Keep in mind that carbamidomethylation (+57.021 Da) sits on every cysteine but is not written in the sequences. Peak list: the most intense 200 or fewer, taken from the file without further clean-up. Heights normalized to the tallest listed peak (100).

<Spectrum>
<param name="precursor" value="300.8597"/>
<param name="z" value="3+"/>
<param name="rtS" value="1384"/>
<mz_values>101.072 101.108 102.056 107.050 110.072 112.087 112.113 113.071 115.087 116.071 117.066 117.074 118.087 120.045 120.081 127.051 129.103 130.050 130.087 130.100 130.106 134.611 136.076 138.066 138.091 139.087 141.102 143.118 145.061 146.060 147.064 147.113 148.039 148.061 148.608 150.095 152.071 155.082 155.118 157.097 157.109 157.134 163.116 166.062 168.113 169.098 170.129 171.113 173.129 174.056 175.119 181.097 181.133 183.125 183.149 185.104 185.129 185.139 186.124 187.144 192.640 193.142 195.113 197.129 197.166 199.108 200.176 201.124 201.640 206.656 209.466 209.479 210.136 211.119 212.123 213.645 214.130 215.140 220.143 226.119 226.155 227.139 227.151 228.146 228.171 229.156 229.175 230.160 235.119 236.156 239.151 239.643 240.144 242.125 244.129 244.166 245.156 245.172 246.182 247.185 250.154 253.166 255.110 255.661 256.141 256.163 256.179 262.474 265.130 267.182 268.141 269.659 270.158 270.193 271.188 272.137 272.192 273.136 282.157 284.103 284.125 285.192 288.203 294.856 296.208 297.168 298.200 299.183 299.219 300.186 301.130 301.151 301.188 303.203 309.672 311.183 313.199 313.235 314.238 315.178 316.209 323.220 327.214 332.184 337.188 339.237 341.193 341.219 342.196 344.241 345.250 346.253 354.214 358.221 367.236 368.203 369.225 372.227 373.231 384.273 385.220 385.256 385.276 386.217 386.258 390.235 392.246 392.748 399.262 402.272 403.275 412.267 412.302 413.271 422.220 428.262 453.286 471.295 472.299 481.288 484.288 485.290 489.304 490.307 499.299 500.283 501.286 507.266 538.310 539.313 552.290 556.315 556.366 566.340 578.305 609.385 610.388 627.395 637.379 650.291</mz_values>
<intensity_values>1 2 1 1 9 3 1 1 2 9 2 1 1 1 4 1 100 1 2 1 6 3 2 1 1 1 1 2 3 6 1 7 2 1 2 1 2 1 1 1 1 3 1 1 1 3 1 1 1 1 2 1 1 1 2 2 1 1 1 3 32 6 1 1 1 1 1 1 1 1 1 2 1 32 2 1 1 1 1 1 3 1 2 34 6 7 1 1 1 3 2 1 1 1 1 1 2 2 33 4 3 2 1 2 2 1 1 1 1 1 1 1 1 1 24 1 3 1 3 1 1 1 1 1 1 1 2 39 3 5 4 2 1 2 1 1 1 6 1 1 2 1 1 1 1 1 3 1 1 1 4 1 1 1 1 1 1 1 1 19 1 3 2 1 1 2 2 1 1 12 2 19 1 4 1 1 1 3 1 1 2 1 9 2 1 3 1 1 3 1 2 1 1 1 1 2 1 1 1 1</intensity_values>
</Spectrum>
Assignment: ARALSGVKV (99%)
Formula: C39H73N13O11; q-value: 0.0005; Neutral mass: 899.557 Da; Stretches of unproven order: A1-R2
Annotated peaks:
| m/z | ion |
|---|---|
| 129.103 | internal-GV-CO |
| 299.183 | b3 |
| 228.146 | b2 |
| 246.182 | y2 |
| 211.119 | b2-NH3 |
| 271.188 | a3 |
| 384.273 | a4 |
| 412.267 | b4 |
| 402.272 | y4 |
| 489.304 | y5 |
| 229.156 | y2-NH3 |
| 228.171 | y2-H2O |
| 300.186 | b3 13C |
| 413.271 | b4 13C |
| 345.250 | y3 |
| 247.185 | y2 13C |
| 157.134 | internal-AL-CO |
| 282.157 | b3-NH3 |
| 272.192 | a3 13C |
| 250.154 | b5^2+ |
| 112.087 | imm(R-NH3) |
| 145.061 | internal-SG |
| 538.310 | b6-H2O |
| 471.295 | y5-H2O |
| 385.276 | a4 13C |
| 212.123 | b2-NH3 13C |
| 403.275 | y4 13C |
| 490.307 | y5 13C |
| 392.246 | b8^2+ |
| 117.066 | internal-SG-CO |
| 101.108 | imm(K) |
| 245.156 | y5^2+ |
| 118.087 | y1 |
| 157.097 | internal-GV |
| 637.379 | b7-H2O |
| 285.192 | internal-GVK |
| 244.129 | internal-SGV |
| 556.315 | b6 |
| 499.299 | b5 |
| 481.288 | b5-H2O |
| 173.129 | y3^2+ |
| 294.856 | parent-H2O^3+ |
| 226.119 | internal-SGV-H2O |
| 269.659 | b6-H2O^2+ |
| 372.227 | internal-SGVK |
| 201.124 | internal-LS |
| 150.095 | b3^2+ |
| 539.313 | b6-H2O 13C |
| 210.136 | b2-H2O |
| 230.160 | y2-NH3 13C |
| 346.253 | y3 13C |
| 201.640 | y4^2+ |
| 392.748 | b8^2+ 13C |
| 127.051 | internal-SG-H2O |
| 185.129 | internal-AL |
| 301.188 | b3 13C2 |
| 472.299 | y5-H2O 13C |
| 229.175 | y2-H2O 13C |
| 428.262 | internal-RALS |

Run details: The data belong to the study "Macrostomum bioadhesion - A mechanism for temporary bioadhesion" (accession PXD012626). Sample source (organism): Macrostomum lignano. Recorded for this sample: strain: DV1; material: tail tissue; extract: deglycosylated. The digesting enzyme was Lys-N. For these measurements the instrument was Q Exactive and fragmentation was done by HCD.